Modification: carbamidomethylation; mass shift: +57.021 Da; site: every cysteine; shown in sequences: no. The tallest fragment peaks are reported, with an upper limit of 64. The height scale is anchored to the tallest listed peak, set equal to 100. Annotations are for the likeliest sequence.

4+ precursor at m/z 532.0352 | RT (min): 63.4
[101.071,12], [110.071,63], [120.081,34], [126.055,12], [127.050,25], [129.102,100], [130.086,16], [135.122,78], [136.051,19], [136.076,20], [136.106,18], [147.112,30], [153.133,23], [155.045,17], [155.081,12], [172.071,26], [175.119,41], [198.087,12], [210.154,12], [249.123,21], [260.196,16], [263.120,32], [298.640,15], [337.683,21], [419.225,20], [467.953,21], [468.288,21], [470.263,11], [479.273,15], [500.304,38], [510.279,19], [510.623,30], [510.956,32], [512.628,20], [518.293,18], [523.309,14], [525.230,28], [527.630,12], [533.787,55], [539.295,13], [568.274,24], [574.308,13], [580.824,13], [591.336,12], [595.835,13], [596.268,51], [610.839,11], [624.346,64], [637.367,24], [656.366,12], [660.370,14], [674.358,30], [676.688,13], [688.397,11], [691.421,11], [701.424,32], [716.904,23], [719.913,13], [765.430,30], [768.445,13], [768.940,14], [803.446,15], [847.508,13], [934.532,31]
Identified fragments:
101.071	imm. Q
110.071	imm. H
136.076	imm. Y
175.119	y1
263.120	b4 2+
298.640	b5 2+
510.623	y14 3+
510.956	y14 3+ iso1
525.230	b4
539.295	y9 2+
568.274	a5
574.308	y4-NH3
591.336	y4
595.835	y10 2+
596.268	b5
624.346	y11 2+
688.397	y12 2+
716.904	y13 2+
765.430	y14 2+
Putative IDs:
#1 (carb)-GRMHAPGKGLSQSALPYRR 99%
Mods: carbamylation on the N-terminus
Chemical formula: C90H149N33O25S
Monoisotopic mass: 2124.1123 Da
Precursor error: -0.3 ppm
Matched intensity: 34%
Cleavages seen: 9 of 18
Protein's organism: Homo sapiens
Neutral mass: 2124.112 Da

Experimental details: The analysed material came from Homo sapiens. Enzyme used for proteolysis: trypsin. The fragmentation method was HCD.